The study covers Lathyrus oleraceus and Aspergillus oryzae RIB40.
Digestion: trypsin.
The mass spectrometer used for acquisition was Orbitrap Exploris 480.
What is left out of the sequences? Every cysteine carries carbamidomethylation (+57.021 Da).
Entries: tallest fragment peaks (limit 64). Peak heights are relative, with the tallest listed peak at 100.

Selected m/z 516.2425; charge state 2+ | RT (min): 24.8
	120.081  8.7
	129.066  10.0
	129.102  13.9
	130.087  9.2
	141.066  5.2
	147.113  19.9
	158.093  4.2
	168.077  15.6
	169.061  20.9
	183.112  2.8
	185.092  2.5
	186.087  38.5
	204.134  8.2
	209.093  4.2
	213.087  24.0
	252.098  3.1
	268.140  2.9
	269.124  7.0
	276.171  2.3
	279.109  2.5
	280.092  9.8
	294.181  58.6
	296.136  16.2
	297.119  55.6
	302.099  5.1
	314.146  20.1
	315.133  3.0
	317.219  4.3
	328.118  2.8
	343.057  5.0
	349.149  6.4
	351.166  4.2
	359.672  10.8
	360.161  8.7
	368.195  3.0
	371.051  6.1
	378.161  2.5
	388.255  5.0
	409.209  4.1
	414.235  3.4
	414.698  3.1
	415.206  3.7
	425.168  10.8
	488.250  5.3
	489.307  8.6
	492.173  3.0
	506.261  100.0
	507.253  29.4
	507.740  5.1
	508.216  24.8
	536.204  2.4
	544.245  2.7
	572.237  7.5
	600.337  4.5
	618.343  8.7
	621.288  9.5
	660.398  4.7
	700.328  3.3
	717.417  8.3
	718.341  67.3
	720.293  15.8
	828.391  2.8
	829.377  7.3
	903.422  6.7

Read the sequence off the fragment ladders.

Neutral mass 1030.470 Da (precursor m/z 516.2425, 2+).

y series (read from the C-terminus; start 19.018, water plus a proton):
y1 147.113: +128.095 = K
y2 294.181: +147.068 = F
y3 409.209: +115.028 = D
y4 506.261: +97.052 = P
y5 621.288: +115.027 = D
y6 718.341: +97.053 = P
y8 903.422: +185.081 = a gap that fits A + N, or G + Q (order open)
Whole peptide (MH+) minus the last y ion: 128.06 = Q

b series, read from the N-terminus, starting from a proton (1.007):
b2 186.087: +185.080 = a gap that fits A + N, or G + Q (order open)
b3 314.146: +128.059 = Q

Given the precursor mass, the b ion at 186.087 and the y ion at 903.422 break bonds that are 57.02 apart: G

The spectrum is assigned to QGQPDPDFK, calculated mass 1030.472 Da.

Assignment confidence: 99%
Peaks accounted for:
- y1, 147.113
- y2, 294.181
- y3, 409.209
- y4, 506.261
- y5, 621.288
- y6, 718.341
- y6++, 359.672
- y8, 903.422
- b2, 186.087
- b3, 314.146
- y1-H2O, 129.102
- y1-NH3, 130.087
- y2-H2O, 276.171
- y4-H2O, 488.250
- y6-H2O, 700.328
- y7-H2O, 828.391
- y7-NH3, 829.377
- y7-H2O++, 414.698
- b2-H2O, 168.077
- b2-NH3, 169.061
- b3-H2O, 296.136
- b3-NH3, 297.119
- b5-H2O, 508.216
- b7-H2O, 720.293
- a2, 158.093
- internal-PD-CO, 185.092
- internal-PD, 213.087
- internal-PDPD, 425.168
- internal-PDPDF, 572.237
- imm. F, 120.081